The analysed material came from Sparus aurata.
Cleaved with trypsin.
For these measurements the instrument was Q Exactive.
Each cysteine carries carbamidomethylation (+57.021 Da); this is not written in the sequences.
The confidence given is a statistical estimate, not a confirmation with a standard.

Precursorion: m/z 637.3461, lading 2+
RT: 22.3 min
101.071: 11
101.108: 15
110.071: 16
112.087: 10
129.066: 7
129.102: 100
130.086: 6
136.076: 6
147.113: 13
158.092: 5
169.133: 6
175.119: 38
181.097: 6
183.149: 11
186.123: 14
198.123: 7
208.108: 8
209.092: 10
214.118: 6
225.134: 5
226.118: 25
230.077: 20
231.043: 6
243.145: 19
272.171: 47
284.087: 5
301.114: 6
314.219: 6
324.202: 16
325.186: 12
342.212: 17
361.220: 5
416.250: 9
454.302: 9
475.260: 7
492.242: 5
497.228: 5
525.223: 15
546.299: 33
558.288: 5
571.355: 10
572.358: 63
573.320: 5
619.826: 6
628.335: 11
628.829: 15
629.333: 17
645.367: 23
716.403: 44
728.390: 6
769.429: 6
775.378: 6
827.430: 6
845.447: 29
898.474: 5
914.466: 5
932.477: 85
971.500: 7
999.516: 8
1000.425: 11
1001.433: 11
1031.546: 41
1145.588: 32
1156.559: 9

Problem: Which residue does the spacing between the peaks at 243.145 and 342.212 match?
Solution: Here the gap is 99.067, a match for valine (V) with its residue mass of 99.068.

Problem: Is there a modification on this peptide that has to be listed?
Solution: No, there is none to report.

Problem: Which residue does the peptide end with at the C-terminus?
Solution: Arginine, i.e. R.

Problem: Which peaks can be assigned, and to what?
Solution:
- 175.119: y(1)+ +R
- 361.220: y(3)+ +SV
- 475.260: y(4)+ +N
- 546.299: y(5)+ +A
- 645.367: y(6)+ +V
- 716.403: y(7)+ +A
- 845.447: y(8)+ +E
- 932.477: y(9)+ +S
- 1031.546: y(10)+ +V
- 1145.588: y(11)+ +N
- 243.145: b(2)+ +KN
- 342.212: b(3)+ +V
- 558.288: b(5)+ +SE
- 728.390: b(7)+ +AV
- 158.092: y(1)-NH3+
- 827.430: y(8)-H2O+
- 914.466: y(9)-H2O+
- 225.134: b(2)-H2O+
- 226.118: b(2)-NH3+
- 324.202: b(3)-H2O+
- 325.186: b(3)-NH3+
- 492.242: b(10)-NH3++
- 101.108: a(1)+
- 314.219: a(3)+
- 628.335: prec-H2O++
- 628.829: prec-NH3++
- 186.123: int. NV-CO
- 214.118: int. NV
- 112.087: imm. R-NH3
- 629.333: prec-NH3++ isotope

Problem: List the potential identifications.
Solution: KNVSEAVANSVR
Posterior probability: 99%
Could also be: none found

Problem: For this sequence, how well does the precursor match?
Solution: A theoretical m/z of 637.3466 puts the error at -0.8 ppm.

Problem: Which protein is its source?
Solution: Triosephosphate isomerase (TPI1, A0A671Y7U2), residues 184 to 195.